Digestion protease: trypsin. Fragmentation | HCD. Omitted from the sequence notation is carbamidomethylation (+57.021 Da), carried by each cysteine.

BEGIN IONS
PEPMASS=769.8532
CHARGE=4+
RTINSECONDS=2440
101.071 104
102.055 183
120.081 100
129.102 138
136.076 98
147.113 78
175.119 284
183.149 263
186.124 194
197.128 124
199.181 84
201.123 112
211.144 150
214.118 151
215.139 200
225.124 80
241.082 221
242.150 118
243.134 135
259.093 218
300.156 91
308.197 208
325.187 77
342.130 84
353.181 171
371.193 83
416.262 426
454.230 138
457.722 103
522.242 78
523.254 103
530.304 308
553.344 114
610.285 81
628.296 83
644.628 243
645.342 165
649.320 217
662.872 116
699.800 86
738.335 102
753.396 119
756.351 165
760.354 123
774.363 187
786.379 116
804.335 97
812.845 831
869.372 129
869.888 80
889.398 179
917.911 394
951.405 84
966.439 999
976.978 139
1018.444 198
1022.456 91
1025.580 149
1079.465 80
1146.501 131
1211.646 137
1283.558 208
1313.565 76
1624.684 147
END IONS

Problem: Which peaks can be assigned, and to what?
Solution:
175.119 → y1 +R
416.262 → y3 +LQ
530.304 → y4 +N
760.354 → y6 +DD
889.398 → y7 +E
1018.444 → y8 +E
1146.501 → y9 +Q
1283.558 → y10 +H
699.800 → y11^2 +D
1624.684 → y13 +PE
812.845 → y13^2
917.911 → y15^2 +PL
966.439 → y16^2 +P
644.628 → y16^3
243.134 → b2 +EL
371.193 → b3 +Q
774.363 → b8
804.335 → y13-17^2
1022.456 → y17-17^2
225.124 → b2-18
353.181 → b3-18
454.230 → b4-18
628.296 → b6-18
756.351 → b8-18
102.055 → a1
215.139 → a2
183.149 → internal-PL-28
211.144 → internal-PL
241.082 → internal-EE-18
242.150 → internal-LQ
259.093 → internal-EE
300.156 → internal-GLE
308.197 → internal-PPL
342.130 → internal-PED
649.320 → internal-PPLPED
101.071 → immonium Q

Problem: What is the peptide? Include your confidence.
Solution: ELQTSSAGLEEPPLPEDHQEEDDNLQR
ID confidence: secure, 99%